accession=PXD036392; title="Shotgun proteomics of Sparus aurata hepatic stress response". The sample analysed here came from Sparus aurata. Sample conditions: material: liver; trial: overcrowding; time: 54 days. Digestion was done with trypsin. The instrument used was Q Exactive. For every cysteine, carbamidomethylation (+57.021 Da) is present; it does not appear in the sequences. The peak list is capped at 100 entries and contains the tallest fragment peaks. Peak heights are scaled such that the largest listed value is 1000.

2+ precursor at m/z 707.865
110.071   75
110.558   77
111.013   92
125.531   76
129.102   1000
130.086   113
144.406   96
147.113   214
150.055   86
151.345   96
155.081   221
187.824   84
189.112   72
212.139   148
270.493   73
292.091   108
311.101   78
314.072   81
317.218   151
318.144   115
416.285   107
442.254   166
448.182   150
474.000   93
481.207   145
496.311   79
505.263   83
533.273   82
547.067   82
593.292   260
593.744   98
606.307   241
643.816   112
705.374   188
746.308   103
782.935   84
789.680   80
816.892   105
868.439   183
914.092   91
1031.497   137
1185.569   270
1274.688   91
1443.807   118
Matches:
#1 KTPGYYVTSAAEK | very strong
Mods: none
Intensity explained: 52%
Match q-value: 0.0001
From protein: Cordon-bleu WH2 repeat protein like 1 (COBLL1, A0A671XJD6)
Residues: 849-861
Neutral mass: 1413.715 Da
Fragment assignments: 129.10: y1-H2O | 130.09: y1-NH3 | 147.11: y1 | 212.14: b2-H2O | 318.14: int(PGY) | 481.21: int(PGYY) | 505.26: y5 | 593.29: y11²⁺ | 606.31: y6 | 643.82: y12²⁺ | 705.37: y7 | 868.44: y8 | 1031.50: y9 | 1185.57: y11